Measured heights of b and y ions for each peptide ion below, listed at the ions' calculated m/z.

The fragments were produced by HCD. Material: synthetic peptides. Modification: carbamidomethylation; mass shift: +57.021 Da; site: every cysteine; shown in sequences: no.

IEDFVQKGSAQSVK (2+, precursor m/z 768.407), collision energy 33
147.11/380(y1) 243.13/480(b2) 246.18/150(y2) 333.21/250(y3) 358.16/1000(b3) 461.27/120(y4) 466.76/70(y9++) 505.23/280(b4) 516.30/90(y10++) 532.31/120(y5)
589.83/300(y11++) 604.30/120(b5) 645.82/20(b12++) 647.34/340(y12++) 676.36/930(y7) 711.86/320(y13++) 732.36/50(b6) 804.46/720(y8) 860.45/20(b7) 917.47/40(b8)
932.52/590(y9) 1004.50/50(b9) 1031.58/370(y10) 1075.54/30(b10) 1178.65/110(y11) 1203.60/30(b11) 1290.63/30(b12) 1293.68/190(y12) 1389.70/30(b13) 1422.72/40(y13)

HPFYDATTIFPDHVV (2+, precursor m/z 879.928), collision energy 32
118.09/20(y1) 217.15/50(y2) 235.12/1000(b2) 354.21/220(y3) 382.19/50(b3) 566.29/450(y5) 660.28/40(b5) 689.34/60(y12++) 703.32/70(b12++) 713.36/200(y6)
771.85/80(b13++) 826.45/40(y7) 927.49/70(y8) 933.41/50(b8) 1046.49/110(b9) 1099.58/40(y10) 1193.56/190(b10) 1377.67/70(y12) 1405.64/70(b12) 1621.79/50(y14)

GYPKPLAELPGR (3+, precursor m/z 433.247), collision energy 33
165.10/210(y3++) 175.12/230(y1) 221.09/100(b2) 221.64/20(y4++) 232.14/100(y2) 329.19/1000(y3) 426.75/250(y8++) 442.28/270(y4) 490.80/70(y9++) 533.80/30(b10++)
539.32/50(y10++) 571.32/170(y5) 642.36/250(y6) 656.38/20(b6) 727.41/20(b7) 755.44/100(y7) 852.49/680(y8) 856.46/60(b8)

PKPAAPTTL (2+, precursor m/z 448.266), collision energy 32
132.10/860(y1) 226.15/870(b2) 233.15/1000(y2) 281.67/120(b6++) 323.21/120(b3) 332.19/120(b7++) 334.20/40(y3) 382.72/130(b8++) 394.24/80(b4) 431.25/410(y4)
465.28/430(b5) 502.29/90(y5) 663.38/240(b7) 670.38/140(y7) 764.43/210(b8) 798.47/70(y8)

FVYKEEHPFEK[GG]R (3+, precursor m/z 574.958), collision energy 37
175.12/90(y1) 247.14/140(b2) 395.71/210(y5++) 417.26/220(y2) 464.24/70(y6++) 528.76/20(y7++) 546.30/150(y3) 593.29/70(y8++) 657.33/200(y9++) 667.34/20(b5)
693.37/280(y4) 738.87/180(y10++) 788.40/20(y11++) 790.42/1000(y5) 796.39/30(b6) 927.48/160(y6) 933.45/30(b7) 1056.52/90(y7) 1185.56/110(y8)

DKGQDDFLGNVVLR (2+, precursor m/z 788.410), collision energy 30
175.12/230(y1) 244.13/320(b2) 288.20/140(y2) 301.15/100(b3) 387.27/170(y3) 429.21/160(b4) 486.34/70(y4) 544.24/290(b5) 600.38/90(y5) 657.40/840(y6)
659.26/180(b6) 730.90/500(y13++) 770.49/460(y7) 806.33/70(b7) 917.56/600(y8) 919.42/130(b8) 976.44/20(b9) 1032.58/540(y9) 1090.48/50(b10) 1147.61/610(y10)
1189.55/60(b11) 1275.67/180(y11) 1288.62/60(b12) 1332.69/1000(y12) 1401.70/30(b13)